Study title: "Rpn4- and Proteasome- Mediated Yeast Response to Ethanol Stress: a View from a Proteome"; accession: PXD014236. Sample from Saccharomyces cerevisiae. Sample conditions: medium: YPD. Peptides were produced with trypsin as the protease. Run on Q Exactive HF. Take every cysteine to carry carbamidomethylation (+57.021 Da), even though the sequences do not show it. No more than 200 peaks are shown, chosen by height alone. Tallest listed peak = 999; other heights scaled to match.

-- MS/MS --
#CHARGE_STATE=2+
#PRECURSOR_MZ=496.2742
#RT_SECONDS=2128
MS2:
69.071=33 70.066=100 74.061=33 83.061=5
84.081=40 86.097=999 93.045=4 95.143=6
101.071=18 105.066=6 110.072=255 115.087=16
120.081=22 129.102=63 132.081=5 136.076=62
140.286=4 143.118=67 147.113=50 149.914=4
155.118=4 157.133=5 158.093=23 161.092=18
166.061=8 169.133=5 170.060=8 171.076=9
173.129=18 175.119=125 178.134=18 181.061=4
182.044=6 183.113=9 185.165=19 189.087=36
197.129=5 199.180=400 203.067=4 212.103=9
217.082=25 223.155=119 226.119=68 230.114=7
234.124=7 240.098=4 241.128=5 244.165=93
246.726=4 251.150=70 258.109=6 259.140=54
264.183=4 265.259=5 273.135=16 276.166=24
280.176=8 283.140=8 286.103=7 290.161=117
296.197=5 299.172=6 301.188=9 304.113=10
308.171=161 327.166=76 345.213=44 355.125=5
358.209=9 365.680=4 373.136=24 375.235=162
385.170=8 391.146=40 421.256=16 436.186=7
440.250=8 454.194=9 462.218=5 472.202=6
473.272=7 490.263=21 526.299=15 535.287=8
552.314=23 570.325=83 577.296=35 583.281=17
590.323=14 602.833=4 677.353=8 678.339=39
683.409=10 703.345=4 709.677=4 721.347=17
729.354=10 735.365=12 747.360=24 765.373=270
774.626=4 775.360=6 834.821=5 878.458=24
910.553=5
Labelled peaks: 175.119 is y1 +R; 276.166 is y2 +T; 375.235 is y3 +V; 490.263 is y4 +D; 577.296 is y5 +S; 678.339 is y6 +T; 765.373 is y7 +S; 878.458 is y8 +I; 158.093 is y1-17; 259.140 is y2-17; 358.209 is y3-17; 747.360 is y7-18; 296.197 is b3-18; 199.180 is a2; 161.092 is internal ST-28; 171.076 is internal ST-18; 189.087 is internal ST; 203.067 is internal SD; 286.103 is internal TSD-18; 304.113 is internal TSD; 391.146 is internal STSD; 74.061 is Imm-T; 86.097 is Imm-L/I
Candidate peptides: {"IISTSDVTR": "99%"}
Modified residues: none | Calculated monoisotopic mass: 990.5346 Da | Precursor error: -0.7 ppm | Matched intensity: 53% | Cleavages seen: 8 of 8 | Specificity: one end was not made by the enzyme | Residues the ladder does not order: none